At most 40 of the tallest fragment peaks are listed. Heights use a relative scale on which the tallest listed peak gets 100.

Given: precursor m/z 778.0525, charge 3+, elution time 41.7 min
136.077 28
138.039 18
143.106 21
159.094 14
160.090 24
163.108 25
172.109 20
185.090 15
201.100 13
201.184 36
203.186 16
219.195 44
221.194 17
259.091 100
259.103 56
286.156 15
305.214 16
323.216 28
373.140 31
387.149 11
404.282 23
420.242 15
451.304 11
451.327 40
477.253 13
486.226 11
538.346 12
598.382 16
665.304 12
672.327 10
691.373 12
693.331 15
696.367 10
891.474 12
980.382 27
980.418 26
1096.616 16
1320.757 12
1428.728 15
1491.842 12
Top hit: [+304.2054]-ASDDDGDFAELYMFK[+304.2054]
Estimated probability: 0.90
Modifications: an iTRAQ 8-plex tag on the N-terminus and an iTRAQ 8-plex tag on K15
Monoisotopic mass: 2331.1190 Da
Intensity explained: 16%
Bond coverage: 4 of 14
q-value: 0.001
Order not fixed by the main ion series: A1-D4, D5-D7, F8-M13
Peak annotations: 136.077 Imm-Y, 305.214 intact tag, 451.327 y1, 598.382 y2, 693.331 b4, 980.418 b7

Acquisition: Sample origin: Arachis hypogaea. Sample details: run type: fraction series; material: shell; extract: high-pH reversed-phase peptide fraction; itraq channels: mixed treatment conditions. Cleavage enzyme: trypsin. Instrument of acquisition: TripleTOF 5600.